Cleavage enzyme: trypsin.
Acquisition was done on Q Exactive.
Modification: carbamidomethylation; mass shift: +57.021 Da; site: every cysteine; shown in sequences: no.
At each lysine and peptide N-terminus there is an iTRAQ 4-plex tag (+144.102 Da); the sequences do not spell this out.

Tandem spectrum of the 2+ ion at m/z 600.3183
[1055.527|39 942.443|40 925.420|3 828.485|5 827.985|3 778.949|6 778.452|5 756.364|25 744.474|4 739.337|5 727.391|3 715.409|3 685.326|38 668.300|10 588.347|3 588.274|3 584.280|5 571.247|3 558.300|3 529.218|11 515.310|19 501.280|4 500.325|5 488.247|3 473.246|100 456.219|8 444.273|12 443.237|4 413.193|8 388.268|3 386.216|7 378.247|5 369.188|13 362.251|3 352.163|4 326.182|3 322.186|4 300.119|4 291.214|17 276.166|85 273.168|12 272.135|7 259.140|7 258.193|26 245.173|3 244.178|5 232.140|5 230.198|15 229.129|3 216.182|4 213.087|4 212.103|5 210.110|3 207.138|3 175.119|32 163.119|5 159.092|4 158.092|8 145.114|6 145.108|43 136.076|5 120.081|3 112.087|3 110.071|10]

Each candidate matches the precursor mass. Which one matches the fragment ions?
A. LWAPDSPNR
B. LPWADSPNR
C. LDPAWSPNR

Answer: A (LWAPDSPNR). Matches among the b and y ions: 11 for A, 7 for B and 6 for C.

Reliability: almost certain, 99%
Identified fragments:
| m/z | ion |
|---|---|
| 112.09 | immonium R-NH3 |
| 145.11 | intact tag |
| 158.09 | y1-NH3 |
| 159.09 | immonium W |
| 175.12 | y1 |
| 212.10 | int. PN |
| 213.09 | int. PD |
| 230.20 | a1 |
| 258.19 | b1 |
| 272.14 | y2-NH3 |
| 300.12 | int. PDS |
| 369.19 | y3-NH3 |
| 386.22 | y3 |
| 444.27 | b2 |
| 456.22 | y4-NH3 |
| 473.25 | y4 |
| 515.31 | b3 |
| 571.25 | y5-NH3 |
| 588.27 | y5 |
| 668.30 | y6-NH3 |
| 685.33 | y6 |
| 727.39 | b5 |
| 739.34 | y7-NH3 |
| 756.36 | y7 |
| 925.42 | y8-NH3 |
| 942.44 | y8 |